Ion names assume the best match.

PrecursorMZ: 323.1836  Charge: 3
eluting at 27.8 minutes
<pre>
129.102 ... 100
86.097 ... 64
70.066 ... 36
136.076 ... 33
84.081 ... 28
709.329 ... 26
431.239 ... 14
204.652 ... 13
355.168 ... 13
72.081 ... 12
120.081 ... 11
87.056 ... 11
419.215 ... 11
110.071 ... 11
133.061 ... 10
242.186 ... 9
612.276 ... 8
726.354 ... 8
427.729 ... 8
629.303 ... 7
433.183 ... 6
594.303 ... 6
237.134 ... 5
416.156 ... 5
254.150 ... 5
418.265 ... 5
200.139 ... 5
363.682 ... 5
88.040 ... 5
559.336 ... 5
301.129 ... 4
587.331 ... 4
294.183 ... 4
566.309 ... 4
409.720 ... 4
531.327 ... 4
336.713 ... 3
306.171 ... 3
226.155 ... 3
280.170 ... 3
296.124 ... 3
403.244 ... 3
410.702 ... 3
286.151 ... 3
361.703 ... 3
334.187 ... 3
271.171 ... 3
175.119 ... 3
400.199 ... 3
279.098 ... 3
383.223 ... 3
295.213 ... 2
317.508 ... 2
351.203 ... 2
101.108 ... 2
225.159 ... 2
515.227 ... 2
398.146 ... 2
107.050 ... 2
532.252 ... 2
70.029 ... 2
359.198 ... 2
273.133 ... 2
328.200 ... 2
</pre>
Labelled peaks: y1 at 133.061, y2 at 296.124, y3 at 433.183, y4 at 532.252, y5 at 629.303, y6 at 726.354, y6 2+ at 363.682, y7 2+ at 427.729, b2 at 242.186, b6 2+ at 336.713, y2-NH3 at 279.098, y3-NH3 at 416.156, y4-NH3 at 515.227, y5-NH3 at 612.276, y6-NH3 at 709.329, y6-NH3 2+ at 355.168, y7-NH3 2+ at 419.215, b2-NH3 at 225.159, b6-NH3 2+ at 328.200, prec-NH3 3+ at 317.508, int KP at 226.155, int VH at 237.134, int HY-CO at 273.133, int PPV at 294.183, int HY at 301.129, int PVH at 334.187, int VHY at 400.199, int PPVH at 431.239, int PPVHY at 594.303, imm. P at 70.066, imm. V at 72.081, imm. K-NH3 at 84.081, imm. L/I at 86.097, imm. N at 87.056, imm. K at 101.108, imm. H at 110.071, imm. Y at 136.076
Putative peptide: LKPPVHYN (confident)
Modifications: none; Chemical formula: C46H70N12O11; Monoisotopic mass: 966.5287 Da; Precursor mass error: +0.3 ppm; Bond coverage: 7 of 7; Neutral mass: 966.529 Da; Specificity: one end was not made by the enzyme; Order not fixed by the main ion series: none

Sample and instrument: The sample is from Homo sapiens. enzyme=trypsin. Spectra were acquired by HCD fragmentation; the instrument was Q Exactive.